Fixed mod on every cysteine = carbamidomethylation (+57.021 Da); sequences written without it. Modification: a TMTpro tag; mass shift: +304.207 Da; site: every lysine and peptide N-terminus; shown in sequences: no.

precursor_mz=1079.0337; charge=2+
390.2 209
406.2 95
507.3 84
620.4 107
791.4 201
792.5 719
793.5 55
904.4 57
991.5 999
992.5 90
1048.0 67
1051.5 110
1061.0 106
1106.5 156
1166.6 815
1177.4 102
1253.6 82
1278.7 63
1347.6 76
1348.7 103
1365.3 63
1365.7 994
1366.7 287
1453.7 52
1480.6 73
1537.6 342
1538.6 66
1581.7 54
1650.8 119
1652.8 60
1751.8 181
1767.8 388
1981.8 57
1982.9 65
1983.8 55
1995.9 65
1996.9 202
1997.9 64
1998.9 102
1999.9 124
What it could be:
#1 TTLGDSTADSLSQADSQR | 99%
Modifications: only the fixed ones
Theoretical neutral mass: 2156.0518 Da
Precursor mass error: +0.5 ppm
Bond coverage: 15 of 17
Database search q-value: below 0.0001
Protein match: UPF0182 protein KY5_5326 (KY5_5326, A0A291QFT9)
Taxon: Streptomyces formicae
Observed mass: 2156.053 Da
Annotation:
y3 390.2
b1 406.2
b2 507.3
b3 620.4
y7 791.4
b5 792.5
b5 iso1 793.5
y8 904.4
y9 991.5
y9 iso1 992.5
b8 1051.5
y10 1106.5
b9 1166.6
y11 1177.4
b10 1253.6
y12 1278.7
y13-H2O 1347.6
b11-H2O 1348.7
y13 1365.7
b11 1366.7
b12 1453.7
y14 1480.6
y15 1537.6
y15 iso1 1538.6
b13 1581.7
y16 1650.8
b14 1652.8
y17 1751.8
b15 1767.8

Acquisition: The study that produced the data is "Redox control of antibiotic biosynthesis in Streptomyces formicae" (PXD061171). The sample derives from Streptomyces formicae. The proteins had been digested by trypsin. The instrument was Orbitrap Eclipse, and the fragmentation method was CID. Fragments were measured at unit resolution, so match them within 0.5 m/z.